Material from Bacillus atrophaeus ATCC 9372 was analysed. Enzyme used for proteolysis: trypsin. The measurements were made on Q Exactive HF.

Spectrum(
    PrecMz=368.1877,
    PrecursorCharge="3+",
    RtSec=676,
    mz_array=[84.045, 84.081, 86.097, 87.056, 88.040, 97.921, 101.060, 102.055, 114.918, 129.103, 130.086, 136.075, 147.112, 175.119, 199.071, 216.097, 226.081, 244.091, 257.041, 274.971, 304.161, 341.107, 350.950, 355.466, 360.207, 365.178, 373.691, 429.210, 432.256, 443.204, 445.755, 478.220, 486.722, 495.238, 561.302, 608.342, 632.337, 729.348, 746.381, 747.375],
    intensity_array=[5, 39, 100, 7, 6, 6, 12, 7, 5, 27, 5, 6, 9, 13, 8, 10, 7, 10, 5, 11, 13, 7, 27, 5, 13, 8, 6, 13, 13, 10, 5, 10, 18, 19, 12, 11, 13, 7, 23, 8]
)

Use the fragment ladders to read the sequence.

The neutral mass of the precursor (m/z 368.1877, 3+) is 1101.541 Da.

y ladder, read from the C-terminal end, beginning with water plus a proton (19.018):
y1 175.119: +156.101 = R
y2 304.161: +129.042 = E
y3 432.256: +128.095 = K
y4 561.302: +129.046 = E
y5 632.337: +71.035 = A
y6 746.381: +114.044 = N
From the final y ion to the whole peptide (MH+): 356.17 = a gap (residues unknown)

Combined: <gap 356.17>NAEKER. These steps give only the mass of each gap.

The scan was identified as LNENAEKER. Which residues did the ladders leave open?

- LNE: calculated 356.170, observed 356.17
Peptide mass: 1101.541 Da (calculated).

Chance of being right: 99%
Assignments: 175.119 -> y1; 304.161 -> y2; 432.256 -> y3; 561.302 -> y4; 632.337 -> y5; 746.381 -> y6; 373.691 -> y6^2; 495.238 -> y8^2; 729.348 -> y6-NH3; 365.178 -> y6-NH3^2; 429.210 -> y7-H2O^2; 486.722 -> y8-NH3^2; 216.097 -> int(NE-CO); 226.081 -> int(NE-H2O); 244.091 -> int(NE); 84.045 -> imm. E-H2O; 84.081 -> imm. K-NH3; 86.097 -> imm. L/I; 87.056 -> imm. N; 102.055 -> imm. E